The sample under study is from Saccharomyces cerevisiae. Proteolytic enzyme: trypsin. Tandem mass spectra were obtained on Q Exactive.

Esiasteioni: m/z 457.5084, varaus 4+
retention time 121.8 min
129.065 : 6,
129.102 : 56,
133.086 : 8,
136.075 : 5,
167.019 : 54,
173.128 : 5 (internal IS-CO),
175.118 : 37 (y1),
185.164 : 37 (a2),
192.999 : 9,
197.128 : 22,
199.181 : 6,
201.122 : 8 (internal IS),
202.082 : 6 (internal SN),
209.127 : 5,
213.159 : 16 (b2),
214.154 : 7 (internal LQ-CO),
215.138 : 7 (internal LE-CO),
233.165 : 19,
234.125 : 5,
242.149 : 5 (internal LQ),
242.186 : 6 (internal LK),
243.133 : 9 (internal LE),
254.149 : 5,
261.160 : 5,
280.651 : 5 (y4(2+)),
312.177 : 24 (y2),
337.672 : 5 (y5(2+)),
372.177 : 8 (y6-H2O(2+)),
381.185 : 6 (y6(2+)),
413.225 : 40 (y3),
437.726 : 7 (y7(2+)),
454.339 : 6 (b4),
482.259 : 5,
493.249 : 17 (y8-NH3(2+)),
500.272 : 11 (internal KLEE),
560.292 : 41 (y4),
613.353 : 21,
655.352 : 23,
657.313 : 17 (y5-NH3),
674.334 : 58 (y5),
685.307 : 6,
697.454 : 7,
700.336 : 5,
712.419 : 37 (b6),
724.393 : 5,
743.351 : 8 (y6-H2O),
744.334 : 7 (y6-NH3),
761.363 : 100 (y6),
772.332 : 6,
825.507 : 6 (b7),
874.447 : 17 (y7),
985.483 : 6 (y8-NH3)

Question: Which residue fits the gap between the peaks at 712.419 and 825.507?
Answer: The match is leucine or isoleucine (L/I): gap 113.088, residue mass 113.084.

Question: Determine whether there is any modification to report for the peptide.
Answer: Negative.

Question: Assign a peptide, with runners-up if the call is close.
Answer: VLKLEELQISNFTHR - 0.99

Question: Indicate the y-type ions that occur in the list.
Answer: y1, y2, y3, y4, y5, y6 and y7.

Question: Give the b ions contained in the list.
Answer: b2, b4, b6 and b7.

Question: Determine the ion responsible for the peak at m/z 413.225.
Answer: The signal at m/z 413.225 corresponds to y3, namely the last 3 residues (THR), charge 1+.